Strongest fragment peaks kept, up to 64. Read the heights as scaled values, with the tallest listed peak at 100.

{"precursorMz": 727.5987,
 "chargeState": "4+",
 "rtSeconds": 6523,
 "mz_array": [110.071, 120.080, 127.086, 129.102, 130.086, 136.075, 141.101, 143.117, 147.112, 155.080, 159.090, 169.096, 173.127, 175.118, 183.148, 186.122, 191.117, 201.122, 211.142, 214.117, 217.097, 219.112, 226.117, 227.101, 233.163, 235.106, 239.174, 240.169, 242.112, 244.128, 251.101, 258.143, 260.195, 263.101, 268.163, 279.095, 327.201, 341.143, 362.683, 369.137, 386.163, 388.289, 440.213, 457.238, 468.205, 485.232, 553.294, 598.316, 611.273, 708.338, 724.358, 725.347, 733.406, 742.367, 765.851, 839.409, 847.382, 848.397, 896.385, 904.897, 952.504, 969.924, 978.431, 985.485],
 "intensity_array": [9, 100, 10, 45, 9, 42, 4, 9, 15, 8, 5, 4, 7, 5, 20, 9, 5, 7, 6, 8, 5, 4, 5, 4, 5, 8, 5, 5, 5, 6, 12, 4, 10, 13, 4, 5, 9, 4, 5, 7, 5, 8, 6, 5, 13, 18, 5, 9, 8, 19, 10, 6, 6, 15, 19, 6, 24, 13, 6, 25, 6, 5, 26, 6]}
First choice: NGVN(-nh3)VISGPIFDYDYDGLHDTEDKIK
Estimated confidence: speculative, 15%
Competing matches: N(-nh3)GVNVISGPIFDYDYDGLHDTEDKIK - speculative, 15%; anything else - fair, 70%
Positional isomers that this scan does not fully resolve.
Observed mass: 2906.366 Da
Ion assignments under the best match:
Imm-F 120.080
y1-H2O 129.102
Imm-Y 136.075
y16-H2O++ 978.431
y15-H2O++ 904.897
y14-H2O++ 847.382
PI-CO internal 183.148
y12-H2O++ 708.338
y13-H2O++ 765.851
y1 147.112
FD internal 263.101
DY-CO internal 251.101
y2 260.195
GP-CO internal 127.086
b8 724.358
y1-NH3 130.086
Imm-H 110.071
GP internal 155.080
FD-CO internal 235.106
y3 388.289
IS-CO internal 173.127
IS internal 201.122
y8 985.485
y6 733.406
DK internal 244.128
PI internal 211.142
SGP internal 242.112
DY internal 279.095
GPI internal 268.163
ISG internal 258.143

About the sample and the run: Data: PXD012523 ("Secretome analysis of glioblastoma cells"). The sample material stems from Homo sapiens. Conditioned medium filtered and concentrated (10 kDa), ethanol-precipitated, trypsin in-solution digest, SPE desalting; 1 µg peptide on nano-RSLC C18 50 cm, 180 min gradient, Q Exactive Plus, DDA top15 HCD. Recorded for this sample: strain: LN308 glioblastoma cell line; material: conditioned medium (secretome); medium: serum-free DMEM; extract: ethanol-precipitated proteins, tryptic digest. Digestion: trypsin. Fragmented using HCD.